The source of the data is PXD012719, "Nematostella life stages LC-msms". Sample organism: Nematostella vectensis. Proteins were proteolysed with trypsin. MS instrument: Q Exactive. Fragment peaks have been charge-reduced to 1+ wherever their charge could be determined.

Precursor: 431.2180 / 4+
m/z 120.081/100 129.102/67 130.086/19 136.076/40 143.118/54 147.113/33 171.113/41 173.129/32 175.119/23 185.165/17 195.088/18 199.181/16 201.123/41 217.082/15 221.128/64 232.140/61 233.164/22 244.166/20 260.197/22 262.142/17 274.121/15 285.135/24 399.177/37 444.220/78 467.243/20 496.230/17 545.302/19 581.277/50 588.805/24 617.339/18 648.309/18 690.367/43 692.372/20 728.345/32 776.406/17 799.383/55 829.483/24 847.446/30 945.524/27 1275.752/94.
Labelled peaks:
* 120.08 = immonium F
* 175.12 = y1
* 195.09 = b2
* 232.14 = y2
* 399.18 = b4
* 444.22 = y4
* 496.23 = b5
* 581.28 = y5
* 728.35 = y6
* 799.38 = y7
Candidates, best first:
1. GHFGPINSLAFHPDGR: 99%
Modified residues: none; Chemical formula: C78H112N24O21; Intensity explained: 34%; Bond coverage: 9 of 15; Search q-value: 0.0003; From protein: Eukaryotic translation initiation factor 3 subunit I (v1g239264, A7RM20); Taxon: Nematostella vectensis; Stretches of unproven order: G1-H2, F3-G4, I6-L9, P13-D14